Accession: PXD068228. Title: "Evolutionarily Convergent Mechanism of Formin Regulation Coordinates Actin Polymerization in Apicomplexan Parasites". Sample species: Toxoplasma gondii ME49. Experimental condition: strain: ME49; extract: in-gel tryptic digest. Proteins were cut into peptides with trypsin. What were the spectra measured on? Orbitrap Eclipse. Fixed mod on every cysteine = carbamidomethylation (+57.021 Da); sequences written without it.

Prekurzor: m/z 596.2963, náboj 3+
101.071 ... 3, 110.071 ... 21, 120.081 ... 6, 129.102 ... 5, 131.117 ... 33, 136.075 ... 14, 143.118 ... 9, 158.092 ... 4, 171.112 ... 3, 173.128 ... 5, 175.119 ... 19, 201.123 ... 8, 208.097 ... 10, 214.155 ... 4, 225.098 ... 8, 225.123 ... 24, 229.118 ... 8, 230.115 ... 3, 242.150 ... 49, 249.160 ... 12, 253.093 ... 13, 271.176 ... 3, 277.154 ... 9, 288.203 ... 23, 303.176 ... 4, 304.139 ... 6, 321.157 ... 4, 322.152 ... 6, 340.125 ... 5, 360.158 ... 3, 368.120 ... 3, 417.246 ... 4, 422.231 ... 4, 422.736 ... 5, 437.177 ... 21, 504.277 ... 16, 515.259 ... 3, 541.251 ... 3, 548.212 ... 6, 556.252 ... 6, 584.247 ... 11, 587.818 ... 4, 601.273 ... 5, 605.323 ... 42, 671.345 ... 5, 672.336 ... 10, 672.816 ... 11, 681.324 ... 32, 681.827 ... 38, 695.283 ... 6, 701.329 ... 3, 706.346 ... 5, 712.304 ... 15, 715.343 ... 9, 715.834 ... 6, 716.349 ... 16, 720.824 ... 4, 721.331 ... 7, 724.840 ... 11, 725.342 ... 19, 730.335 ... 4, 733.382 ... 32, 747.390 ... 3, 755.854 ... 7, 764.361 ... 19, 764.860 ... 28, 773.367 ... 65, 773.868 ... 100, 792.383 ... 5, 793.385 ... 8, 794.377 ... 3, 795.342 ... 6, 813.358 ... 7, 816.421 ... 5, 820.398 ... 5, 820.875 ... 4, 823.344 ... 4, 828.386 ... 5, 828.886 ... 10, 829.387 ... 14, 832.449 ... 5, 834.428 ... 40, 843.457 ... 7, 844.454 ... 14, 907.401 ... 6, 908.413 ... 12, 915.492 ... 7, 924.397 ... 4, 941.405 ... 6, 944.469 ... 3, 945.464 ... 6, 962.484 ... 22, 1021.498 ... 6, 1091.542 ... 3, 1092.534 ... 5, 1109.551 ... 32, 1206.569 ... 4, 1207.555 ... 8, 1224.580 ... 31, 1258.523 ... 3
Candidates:
- IQPSHDFQTQTSELR | almost certain
PTMs: none
Calculated monoisotopic mass: 1785.8646 Da
Intensity explained: 72%
Backbone bonds with an ion: 13 of 14
Protein match: Transmembrane protein (TGME49_289360, S8EWW9)
Precursor neutral mass: 1785.867 Da
Marked peaks:
| m/z | ion |
|---|---|
| 101.071 | imm Q |
| 110.071 | imm H |
| 120.081 | imm F |
| 158.092 | y1-17 |
| 175.119 | y1 |
| 214.155 | a2 |
| 225.098 | internal-SH |
| 225.123 | b2-17 |
| 230.115 | internal-QT |
| 242.150 | b2 |
| 253.093 | internal-HD |
| 271.176 | y2-17 |
| 288.203 | y2 |
| 304.139 | internal-PSH-18 |
| 322.152 | internal-PSH |
| 340.125 | internal-SHD |
| 417.246 | y3 |
| 437.177 | internal-PSHD |
| 504.277 | y4 |
| 584.247 | internal-PSHDF |
| 605.323 | y5 |
| 672.816 | y11-17^2 |
| 681.324 | y11^2 |
| 681.827 | y11^2 iso1 |
| 712.304 | internal-PSHDFQ |
| 715.834 | y12-18^2 |
| 716.349 | y6-17 |
| 724.840 | y12^2 |
| 725.342 | y12^2 iso1 |
| 733.382 | y6 |
| 764.361 | y13-18^2 |
| 764.860 | y13-17^2 |
| 773.367 | y13^2 |
| 773.868 | y13^2 iso1 |
| 816.421 | y7-18 |
| 828.386 | y14-18^2 |
| 828.886 | y14-17^2 |
| 829.387 | y14-17^2 iso1 |
| 834.428 | y7 |
| 944.469 | y8-18 |
| 945.464 | y8-17 |
| 962.484 | y8 |
| 1091.542 | y9-18 |
| 1092.534 | y9-17 |
| 1109.551 | y9 |
| 1206.569 | y10-18 |
| 1207.555 | y10-17 |
| 1224.580 | y10 |